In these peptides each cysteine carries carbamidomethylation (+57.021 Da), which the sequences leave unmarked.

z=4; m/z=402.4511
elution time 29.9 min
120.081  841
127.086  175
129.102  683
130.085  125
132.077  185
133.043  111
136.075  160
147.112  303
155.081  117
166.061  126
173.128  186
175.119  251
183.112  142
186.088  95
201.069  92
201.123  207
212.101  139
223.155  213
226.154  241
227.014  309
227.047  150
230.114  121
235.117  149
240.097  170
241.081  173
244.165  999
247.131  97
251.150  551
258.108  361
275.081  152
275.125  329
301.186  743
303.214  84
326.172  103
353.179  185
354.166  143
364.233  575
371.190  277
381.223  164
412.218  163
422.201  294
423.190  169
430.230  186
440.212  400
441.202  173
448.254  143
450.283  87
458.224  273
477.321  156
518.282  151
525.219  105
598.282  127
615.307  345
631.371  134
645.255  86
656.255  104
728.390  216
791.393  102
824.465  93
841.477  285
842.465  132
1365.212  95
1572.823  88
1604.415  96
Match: QEISIMNCLHHPK (0.99)
Mass error: -0.2 ppm | Cleavages seen: 9 of 12 | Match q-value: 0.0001 | Source protein: Myosin light chain kinase, smooth muscle (MYLK, Q15746) | Location: 1508-1520 | Precursor neutral mass: 1605.775 Da
Peak identities:
- y1-H2O, 129.102
- y1-NH3, 130.085
- immonium C(cam), 133.043
- y1, 147.112
- y2-H2O, 226.154
- a2, 230.114
- b2-H2O, 240.097
- b2-NH3, 241.081
- y2, 244.165
- b2, 258.108
- b3-H2O, 353.179
- b3-NH3, 354.166
- b3, 371.190
- y3, 381.223
- b4-H2O, 440.212
- b4-NH3, 441.202
- b4, 458.224
- y4, 518.282
- internal NCLH, 525.219
- y5, 631.371
- y6, 791.393
Probably mixed in: ILHLLGQEGPK (3+), giving y3 301.186, b3 364.233, y4 430.230, b4 477.321, y6 615.307, y7 728.390, y8 841.477

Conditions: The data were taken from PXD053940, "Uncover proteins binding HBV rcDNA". Sample species: Homo sapiens. The sample: strain: HepG2-NTCP-K7; material: cell extract; time: 5 min; extract: streptavidin bead pull-down, urea elution. The enzyme used for digestion was trypsin. MS instrument: Orbitrap Exploris 480 | fragmentation: HCD.